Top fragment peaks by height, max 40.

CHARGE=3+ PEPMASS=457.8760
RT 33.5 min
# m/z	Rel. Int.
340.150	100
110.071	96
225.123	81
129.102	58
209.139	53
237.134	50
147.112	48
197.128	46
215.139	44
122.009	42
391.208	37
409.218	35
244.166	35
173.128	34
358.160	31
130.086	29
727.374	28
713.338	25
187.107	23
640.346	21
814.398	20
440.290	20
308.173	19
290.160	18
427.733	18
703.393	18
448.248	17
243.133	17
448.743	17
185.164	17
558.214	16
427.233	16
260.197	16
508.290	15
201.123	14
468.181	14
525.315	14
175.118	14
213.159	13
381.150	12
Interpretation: HVATC(mmts)SSDQHIK
Estimated confidence: firm
Elemental formula: C55H90N18O19S2
Monoisotopic mass: 1370.6071 Da
Error: -0.7 ppm
Share of listed intensity explained: 48%
Bond coverage: 9 of 11
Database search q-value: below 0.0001
Protein match: Nucleoporin SEH1 (SEH1, P53011)
Position in protein: 23-34
Organism: Saccharomyces cerevisiae
Stretches of unproven order: H1-V2, Q9-H10
Labelled peaks: 110.071 = imm(H) | 129.102 = y1-H2O | 209.139 = a2 | 237.134 = b2 | 147.112 = y1 | 391.208 = b4-H2O | 409.218 = b4 | 130.086 = y1-NH3 | 727.374 = y6 | 640.346 = y5 | 814.398 = y7 | 308.173 = b3 | 290.160 = b3-H2O | 558.214 = b5 | 260.197 = y2 | 508.290 = y4-NH3 | 468.181 = internal SDQH | 525.315 = y4 | 381.150 = internal DQH

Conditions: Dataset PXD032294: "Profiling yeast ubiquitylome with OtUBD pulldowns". The material is from Saccharomyces cerevisiae. Proteolysis was carried out with trypsin. Mass spectrometer: Q Exactive.